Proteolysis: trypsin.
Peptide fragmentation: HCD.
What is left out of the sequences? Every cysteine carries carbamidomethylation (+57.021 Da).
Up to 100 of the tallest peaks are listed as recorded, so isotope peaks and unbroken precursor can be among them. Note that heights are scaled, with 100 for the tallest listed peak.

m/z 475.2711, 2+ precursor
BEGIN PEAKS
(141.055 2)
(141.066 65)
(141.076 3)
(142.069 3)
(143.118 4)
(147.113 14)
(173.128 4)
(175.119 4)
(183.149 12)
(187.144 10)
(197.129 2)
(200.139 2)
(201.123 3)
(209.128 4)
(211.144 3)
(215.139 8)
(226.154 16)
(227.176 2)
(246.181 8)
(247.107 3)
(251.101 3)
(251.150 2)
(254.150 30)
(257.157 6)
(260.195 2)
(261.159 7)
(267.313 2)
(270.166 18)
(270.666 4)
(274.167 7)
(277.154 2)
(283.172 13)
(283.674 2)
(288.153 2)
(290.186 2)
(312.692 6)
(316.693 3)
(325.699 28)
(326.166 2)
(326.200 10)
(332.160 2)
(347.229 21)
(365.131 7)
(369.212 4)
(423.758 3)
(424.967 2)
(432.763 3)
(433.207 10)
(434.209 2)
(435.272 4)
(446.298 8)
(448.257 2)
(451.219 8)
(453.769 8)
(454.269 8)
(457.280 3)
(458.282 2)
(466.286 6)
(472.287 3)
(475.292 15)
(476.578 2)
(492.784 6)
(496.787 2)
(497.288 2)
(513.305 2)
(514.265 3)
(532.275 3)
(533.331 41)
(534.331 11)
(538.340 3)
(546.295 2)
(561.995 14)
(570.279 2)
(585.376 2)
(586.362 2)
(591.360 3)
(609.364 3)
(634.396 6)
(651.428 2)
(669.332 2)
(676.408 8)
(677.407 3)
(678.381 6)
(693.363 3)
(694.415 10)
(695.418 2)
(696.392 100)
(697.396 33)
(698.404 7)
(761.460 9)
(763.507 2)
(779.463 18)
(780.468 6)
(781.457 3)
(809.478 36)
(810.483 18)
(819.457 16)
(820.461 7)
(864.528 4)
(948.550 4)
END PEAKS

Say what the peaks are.
m/z 147.113: y1
m/z 246.181: y2
m/z 347.229: y3
m/z 446.298: y4
m/z 533.331: y5
m/z 696.392: y6
m/z 809.478: y7
m/z 141.066: b1
m/z 254.150: b2
m/z 215.139: y4-NH3++
m/z 678.381: y6-H2O
m/z 226.154: a2
m/z 173.128: int VT-CO
m/z 201.123: int VT
m/z 251.101: int YS
m/z 277.154: int LY
m/z 288.153: int SVT
m/z 451.219: int YSVT
m/z 142.069: b1 isotope
m/z 534.331: y5 isotope
m/z 697.396: y6 isotope
m/z 698.404: y6 2nd isotope
m/z 810.483: y7 isotope

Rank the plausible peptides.
[Carbamyl]-PLYSVTVK, 99%